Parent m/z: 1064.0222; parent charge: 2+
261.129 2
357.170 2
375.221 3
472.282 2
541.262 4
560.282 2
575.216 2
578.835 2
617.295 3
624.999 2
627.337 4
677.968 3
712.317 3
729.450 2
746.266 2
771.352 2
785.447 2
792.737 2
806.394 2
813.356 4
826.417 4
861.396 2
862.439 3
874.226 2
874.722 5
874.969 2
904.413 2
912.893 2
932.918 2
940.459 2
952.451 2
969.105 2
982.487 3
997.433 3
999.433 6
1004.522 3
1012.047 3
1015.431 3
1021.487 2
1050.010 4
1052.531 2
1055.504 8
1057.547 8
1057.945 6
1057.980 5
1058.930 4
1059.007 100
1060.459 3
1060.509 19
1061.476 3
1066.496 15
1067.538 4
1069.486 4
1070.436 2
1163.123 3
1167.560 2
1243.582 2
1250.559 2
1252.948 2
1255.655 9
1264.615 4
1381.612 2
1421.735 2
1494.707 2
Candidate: IKDYLLMEEEFVANQER - 90%
Molecular formula: C94H147N23O31S | Precursor error: -2.6 ppm | Explained intensity: 6% | Bonds covered: 5 of 16 | Neutral mass: 2126.030 Da | Order not shown by the fragments: I1-L5, F11-V12, A13-R17
Peak labels: 617.295 y5; 1250.559 y10; 1381.612 y11 +M; 1494.707 y12 +L; 1264.615 b10; 1055.504 parent-NH3++

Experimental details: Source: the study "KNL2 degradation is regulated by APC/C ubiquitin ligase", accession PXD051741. Organism(s): Arabidopsis thaliana. GS-tagged KNL2 was affinity-purified on IgG magnetic beads from PSB-D cell extracts, separated by SDS-PAGE, and the gel lanes were sliced and digested in-gel with trypsin. Peptides were run on a C18 nanoLC coupled to a maXis plus UHR-QTOF with DDA and CID. The sample: extract: IgG bead affinity purification, in-gel tryptic digest. For digestion, trypsin was used. Note that the instrument was maXis.